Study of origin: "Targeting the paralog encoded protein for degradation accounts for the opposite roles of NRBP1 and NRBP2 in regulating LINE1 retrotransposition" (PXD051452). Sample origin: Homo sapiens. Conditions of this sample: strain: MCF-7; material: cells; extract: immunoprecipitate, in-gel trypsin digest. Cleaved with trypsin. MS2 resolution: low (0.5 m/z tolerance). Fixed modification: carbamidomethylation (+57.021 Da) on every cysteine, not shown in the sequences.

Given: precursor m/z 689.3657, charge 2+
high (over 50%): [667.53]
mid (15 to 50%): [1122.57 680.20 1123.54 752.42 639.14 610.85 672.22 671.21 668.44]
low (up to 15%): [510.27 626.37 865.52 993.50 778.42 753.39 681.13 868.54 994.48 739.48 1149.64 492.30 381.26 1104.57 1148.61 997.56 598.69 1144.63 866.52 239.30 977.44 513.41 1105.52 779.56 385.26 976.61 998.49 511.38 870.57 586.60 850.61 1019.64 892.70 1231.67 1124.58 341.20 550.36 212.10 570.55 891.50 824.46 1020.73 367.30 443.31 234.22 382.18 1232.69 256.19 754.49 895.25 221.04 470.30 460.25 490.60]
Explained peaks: y2 = 234.22, y3 = 381.26, y4 = 510.27, y5 = 639.14, y6 = 752.42, y7 = 865.52, y8 = 993.50, y9 = 1122.57, b2 = 256.19, b3 = 385.26, b4 = 513.41, b5 = 626.37, b6 = 739.48, b7 = 868.54, b8 = 997.56, b9 = 1144.63, b10 = 1231.67, y4-H2O = 492.30, y8-NH3 = 976.61, y9-H2O = 1104.57, b2-NH3 = 239.30, b3-H2O = 367.30, b7-H2O = 850.61, parent-H2O++ = 680.20, y4 isotope = 511.38, y6 isotope = 753.39, y7 isotope = 866.52, b8 isotope = 998.49, y9 isotope = 1123.54
Hits:
1) [+26.0157]-TKEQILEEFSK - 0.80
Observed mass: 1376.717 Da